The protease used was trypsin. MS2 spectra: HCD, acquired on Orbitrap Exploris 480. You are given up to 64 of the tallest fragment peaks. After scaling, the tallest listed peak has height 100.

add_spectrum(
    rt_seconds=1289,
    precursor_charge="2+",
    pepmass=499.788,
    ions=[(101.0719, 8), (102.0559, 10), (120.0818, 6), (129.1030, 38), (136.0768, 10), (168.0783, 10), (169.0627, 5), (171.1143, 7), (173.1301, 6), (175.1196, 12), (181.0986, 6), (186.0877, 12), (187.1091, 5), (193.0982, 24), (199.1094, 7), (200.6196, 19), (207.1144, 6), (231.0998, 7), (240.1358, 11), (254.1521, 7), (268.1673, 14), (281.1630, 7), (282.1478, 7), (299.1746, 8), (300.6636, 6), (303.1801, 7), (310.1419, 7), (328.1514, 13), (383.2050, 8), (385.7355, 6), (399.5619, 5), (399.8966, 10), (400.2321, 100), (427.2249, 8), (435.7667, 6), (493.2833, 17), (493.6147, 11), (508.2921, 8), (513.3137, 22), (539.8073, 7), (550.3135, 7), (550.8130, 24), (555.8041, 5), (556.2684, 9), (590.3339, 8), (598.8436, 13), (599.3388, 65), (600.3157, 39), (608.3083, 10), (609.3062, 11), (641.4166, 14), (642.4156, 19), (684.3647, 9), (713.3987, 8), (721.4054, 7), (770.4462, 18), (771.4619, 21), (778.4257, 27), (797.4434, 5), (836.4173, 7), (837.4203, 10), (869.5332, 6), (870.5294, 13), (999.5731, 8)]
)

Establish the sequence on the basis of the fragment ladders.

Charge 2+ and m/z 499.788 put the neutral mass of the precursor at 997.561 Da.

y series, C-terminal residue first, counted from water plus a proton (19.018):
y1 175.1196: +156.1018 = R
y(n) 303.1801: +128.0605 = tentatively Q, or A + G, order unknown
y(n) 400.2321: +97.0520 = P
y(n) 513.3137: +113.0816 = L/I
y(n) 641.4166: +128.1029 = K
y(n) 770.4462: +129.0296 = E
y(n) 869.5332: +99.0870 = V
Spacing between the final y ion and MH+: 129.04 = E

Sequence with mass gaps: EVEKLP<128.0605>R. Any L could be I.

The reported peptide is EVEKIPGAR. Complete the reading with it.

The gap of 128.0605 is GA, calculated 128.059.
Calculated mass 997.556 Da; observed 997.561 Da.

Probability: 0.99
Annotated peaks:
175.1196  y1
303.1801  y3
400.2321  y4
200.6196  y4(2+)
513.3137  y5
641.4166  y6
770.4462  y7
385.7355  y7(2+)
869.5332  y8
599.3388  b5
383.2050  y4-NH3
102.0559  a1
268.1673  internal IPG